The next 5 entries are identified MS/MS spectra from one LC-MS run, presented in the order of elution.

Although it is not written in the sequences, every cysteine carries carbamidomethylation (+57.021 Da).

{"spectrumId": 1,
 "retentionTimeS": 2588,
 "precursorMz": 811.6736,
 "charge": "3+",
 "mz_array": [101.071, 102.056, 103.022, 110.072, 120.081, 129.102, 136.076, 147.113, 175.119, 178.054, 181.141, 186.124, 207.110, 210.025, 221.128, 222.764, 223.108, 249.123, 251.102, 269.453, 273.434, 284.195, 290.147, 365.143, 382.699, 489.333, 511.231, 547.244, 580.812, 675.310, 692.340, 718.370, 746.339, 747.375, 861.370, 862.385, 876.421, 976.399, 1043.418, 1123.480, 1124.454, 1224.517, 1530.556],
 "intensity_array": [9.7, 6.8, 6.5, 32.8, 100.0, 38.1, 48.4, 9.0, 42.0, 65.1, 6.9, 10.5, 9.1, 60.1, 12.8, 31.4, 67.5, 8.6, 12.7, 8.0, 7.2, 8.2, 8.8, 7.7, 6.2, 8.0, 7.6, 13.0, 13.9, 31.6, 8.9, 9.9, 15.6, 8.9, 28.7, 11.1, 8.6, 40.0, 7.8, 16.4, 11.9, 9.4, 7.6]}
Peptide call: SYNQEHSQSFTFDDAQQEDR picked at isotope +1 0.90
Organism: Homo sapiens | Residues whose order the peaks leave open: S1-Y2, Q4-F10, Q17-E18
Peak annotations: y1 = 175.119 | y2 = 290.147 | y4 = 547.244 | y5 = 675.310 | y6 = 746.339 | y7 = 861.370 | y8 = 976.399 | y9 = 1123.480 | y10 = 1224.517 | b2 = 251.102 | b3 = 365.143 | b9-H2O = 1043.418 | a2 = 223.108 | FT-CO internal = 221.128 | FT internal = 249.123 | Imm-Q = 101.071 | Imm-E = 102.056 | Imm-H = 110.072 | Imm-F = 120.081 | Imm-Y = 136.076

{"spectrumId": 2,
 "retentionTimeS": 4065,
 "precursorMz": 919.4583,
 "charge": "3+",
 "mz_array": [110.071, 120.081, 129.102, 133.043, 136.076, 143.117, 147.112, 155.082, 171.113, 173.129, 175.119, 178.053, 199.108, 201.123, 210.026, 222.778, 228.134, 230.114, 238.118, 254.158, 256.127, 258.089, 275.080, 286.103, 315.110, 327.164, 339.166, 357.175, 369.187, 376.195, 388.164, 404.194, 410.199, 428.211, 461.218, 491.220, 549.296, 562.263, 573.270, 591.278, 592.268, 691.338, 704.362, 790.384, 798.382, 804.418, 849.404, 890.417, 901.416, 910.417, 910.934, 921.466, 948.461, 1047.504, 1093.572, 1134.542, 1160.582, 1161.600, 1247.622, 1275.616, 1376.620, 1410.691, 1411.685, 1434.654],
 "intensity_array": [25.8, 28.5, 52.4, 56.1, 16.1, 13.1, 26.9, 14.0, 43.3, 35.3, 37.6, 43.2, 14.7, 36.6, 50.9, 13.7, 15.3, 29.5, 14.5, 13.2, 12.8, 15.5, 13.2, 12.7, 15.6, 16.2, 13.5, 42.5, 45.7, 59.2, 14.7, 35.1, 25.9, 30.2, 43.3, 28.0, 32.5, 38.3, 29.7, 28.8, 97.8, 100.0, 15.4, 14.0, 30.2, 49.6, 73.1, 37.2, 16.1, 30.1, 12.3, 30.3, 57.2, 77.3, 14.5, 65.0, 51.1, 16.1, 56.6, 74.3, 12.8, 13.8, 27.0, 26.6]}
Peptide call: VAMKHPSAVTACNLDLENLVTDSNR picked at isotope +1 0.90
Organism: Homo sapiens | Residues whose order the peaks leave open: V1-A2, M3-A11, C12-L14, E17-N18, S23-N24
Peak annotations: y1 = 175.119 | y3 = 376.195 | y4 = 491.220 | y5 = 592.268 | y6 = 691.338 | y7 = 804.418 | y9 = 1047.504 | y10 = 1160.582 | y11 = 1275.616 | b2 = 171.113 | b11 = 1093.572 | b15(2+) = 798.382 | b5-H2O = 549.296 | b17-NH3(2+) = 910.934 | a2 = 143.117 | PSA-H2O internal = 238.118 | PSA internal = 256.127 | LEN-H2O internal = 339.166 | LEN internal = 357.175 | CNL internal = 388.164 | Imm-H = 110.071 | Imm-C(cam) = 133.043

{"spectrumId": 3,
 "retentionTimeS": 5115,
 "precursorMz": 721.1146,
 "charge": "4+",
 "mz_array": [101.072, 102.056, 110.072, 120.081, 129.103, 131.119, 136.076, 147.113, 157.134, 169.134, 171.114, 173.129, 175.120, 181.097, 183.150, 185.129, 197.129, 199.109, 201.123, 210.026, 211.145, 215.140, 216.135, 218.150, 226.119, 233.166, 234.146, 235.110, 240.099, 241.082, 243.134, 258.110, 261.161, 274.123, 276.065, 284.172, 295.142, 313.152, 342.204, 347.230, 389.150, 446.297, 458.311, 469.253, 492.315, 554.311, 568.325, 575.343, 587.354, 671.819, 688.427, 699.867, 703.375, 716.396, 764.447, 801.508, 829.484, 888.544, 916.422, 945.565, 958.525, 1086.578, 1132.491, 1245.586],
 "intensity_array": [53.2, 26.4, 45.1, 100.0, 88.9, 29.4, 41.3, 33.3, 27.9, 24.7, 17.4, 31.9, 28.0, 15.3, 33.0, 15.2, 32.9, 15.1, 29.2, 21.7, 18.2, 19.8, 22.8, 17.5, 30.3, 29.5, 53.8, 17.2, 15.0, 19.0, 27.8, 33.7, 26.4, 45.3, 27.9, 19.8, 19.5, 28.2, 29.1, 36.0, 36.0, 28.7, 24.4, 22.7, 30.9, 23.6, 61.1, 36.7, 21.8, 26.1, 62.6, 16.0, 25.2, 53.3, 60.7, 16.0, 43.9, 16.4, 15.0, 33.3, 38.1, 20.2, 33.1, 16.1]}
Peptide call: ICDFENASKPQSIQESTGSIIEVLSK picked at isotope +1 0.90
Organism: Homo sapiens | Residues whose order the peaks leave open: I1-C2, F4-T17
Peak annotations: y1 = 147.113 | y2 = 234.146 | y3 = 347.230 | y4 = 446.297 | y5 = 575.343 | y6 = 688.427 | y7 = 801.508 | y8 = 888.544 | y9 = 945.565 | b2 = 274.123 | b3 = 389.150 | y1-H2O = 129.103 | y2-H2O = 216.135 | y4-NH3(2+) = 215.140 | PQS-H2O internal = 295.142 | PQS internal = 313.152 | IEV internal = 342.204 | Imm-Q = 101.072 | Imm-E = 102.056 | Imm-F = 120.081

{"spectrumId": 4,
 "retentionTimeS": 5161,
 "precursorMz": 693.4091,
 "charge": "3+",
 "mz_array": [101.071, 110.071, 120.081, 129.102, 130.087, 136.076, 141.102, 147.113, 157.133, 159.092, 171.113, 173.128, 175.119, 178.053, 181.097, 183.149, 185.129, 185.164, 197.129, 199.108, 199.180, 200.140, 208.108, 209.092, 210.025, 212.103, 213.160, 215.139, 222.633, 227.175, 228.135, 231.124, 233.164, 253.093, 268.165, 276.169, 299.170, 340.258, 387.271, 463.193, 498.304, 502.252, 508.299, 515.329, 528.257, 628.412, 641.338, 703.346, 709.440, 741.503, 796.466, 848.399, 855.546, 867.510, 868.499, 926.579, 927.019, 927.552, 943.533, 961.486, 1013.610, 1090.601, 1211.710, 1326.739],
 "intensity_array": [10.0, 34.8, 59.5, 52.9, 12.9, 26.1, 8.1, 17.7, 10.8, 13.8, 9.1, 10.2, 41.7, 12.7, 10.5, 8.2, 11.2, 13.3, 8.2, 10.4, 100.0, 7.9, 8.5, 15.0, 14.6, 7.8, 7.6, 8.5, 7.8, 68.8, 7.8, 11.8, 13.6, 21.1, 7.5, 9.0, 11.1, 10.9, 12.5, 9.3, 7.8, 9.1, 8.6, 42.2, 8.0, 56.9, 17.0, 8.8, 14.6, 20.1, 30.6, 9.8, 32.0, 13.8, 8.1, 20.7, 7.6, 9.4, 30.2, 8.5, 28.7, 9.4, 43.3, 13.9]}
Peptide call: ILLFKHDPTSANLLQLVR 0.99
Organism: Homo sapiens | Residues whose order the peaks leave open: F4-H6, P8-T9, L16-V17
Peak annotations: y1 = 175.119 | y3 = 387.271 | y4 = 515.329 | y5 = 628.412 | y6 = 741.503 | y7 = 855.546 | y8 = 926.579 | y9 = 1013.610 | y11 = 1211.710 | y12 = 1326.739 | b2 = 227.175 | b3 = 340.258 | b7 = 867.510 | y4-NH3 = 498.304 | a2 = 199.180 | PT-CO internal = 171.113 | PT-H2O internal = 181.097 | LV-CO internal = 185.164 | PT internal = 199.108 | NL-CO internal = 200.140 | LV internal = 213.160 | NL internal = 228.135 | HD internal = 253.093 | FK internal = 276.169 | ANL internal = 299.170 | FKHD internal = 528.257 | Imm-Q = 101.071 | Imm-H = 110.071 | Imm-F = 120.081

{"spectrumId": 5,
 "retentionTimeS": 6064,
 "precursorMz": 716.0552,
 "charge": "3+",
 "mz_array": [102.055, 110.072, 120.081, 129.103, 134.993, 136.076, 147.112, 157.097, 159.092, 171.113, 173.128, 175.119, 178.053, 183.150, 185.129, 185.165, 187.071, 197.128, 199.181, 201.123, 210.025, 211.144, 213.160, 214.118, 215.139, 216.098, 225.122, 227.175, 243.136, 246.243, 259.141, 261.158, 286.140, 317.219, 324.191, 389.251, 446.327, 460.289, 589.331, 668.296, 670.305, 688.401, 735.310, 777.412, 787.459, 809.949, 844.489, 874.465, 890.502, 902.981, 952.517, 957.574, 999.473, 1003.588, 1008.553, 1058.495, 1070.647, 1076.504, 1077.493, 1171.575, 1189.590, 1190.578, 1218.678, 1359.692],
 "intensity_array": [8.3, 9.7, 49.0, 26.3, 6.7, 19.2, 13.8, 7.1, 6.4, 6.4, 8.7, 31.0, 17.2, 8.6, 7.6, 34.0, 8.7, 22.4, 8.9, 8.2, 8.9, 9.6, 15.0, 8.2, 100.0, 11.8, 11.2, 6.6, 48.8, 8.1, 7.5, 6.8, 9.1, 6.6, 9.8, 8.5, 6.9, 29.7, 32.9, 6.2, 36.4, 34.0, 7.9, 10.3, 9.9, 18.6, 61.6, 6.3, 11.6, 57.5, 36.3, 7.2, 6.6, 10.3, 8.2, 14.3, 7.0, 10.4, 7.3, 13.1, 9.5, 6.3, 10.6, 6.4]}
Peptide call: ELVGEYGRGDLIGVVEALTR 0.99
Organism: Homo sapiens | Residues whose order the peaks leave open: E1-L2, Y6-D10, L18-T19
Peak annotations: y1 = 175.119 | y3 = 389.251 | y4 = 460.289 | y5 = 589.331 | y6 = 688.401 | y8 = 844.489 | y9 = 957.574 | y15(2+) = 809.949 | y16(2+) = 874.465 | y17(2+) = 902.981 | y18(2+) = 952.517 | b2 = 243.136 | b10 = 1076.504 | b11 = 1189.590 | b13 = 1359.692 | y2-NH3 = 259.141 | b2-H2O = 225.122 | b3-H2O = 324.191 | b10-H2O = 1058.495 | b11-H2O = 1171.575 | a1 = 102.055 | a2 = 215.139 | VG-CO internal = 129.103 | VG internal = 157.097 | IG internal = 171.113 | AL internal = 185.129 | LV-CO internal = 185.165 | GE internal = 187.071 | LI-CO internal = 199.181 | LV internal = 213.160 | LI internal = 227.175 | VGE internal = 286.140 | Imm-Y = 136.076

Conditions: Sample source (organism): Homo sapiens. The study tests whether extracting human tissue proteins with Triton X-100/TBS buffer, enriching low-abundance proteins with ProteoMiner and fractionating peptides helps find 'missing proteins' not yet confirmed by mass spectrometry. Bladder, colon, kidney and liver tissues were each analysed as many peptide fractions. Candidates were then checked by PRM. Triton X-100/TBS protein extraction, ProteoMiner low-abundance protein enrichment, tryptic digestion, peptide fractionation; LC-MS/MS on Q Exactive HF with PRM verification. Experimental condition: material: colon tissue; method: LC-MS/MS, Q Exactive HF. Proteins were subjected to digestion with trypsin. MS2 fragmentation method: HCD.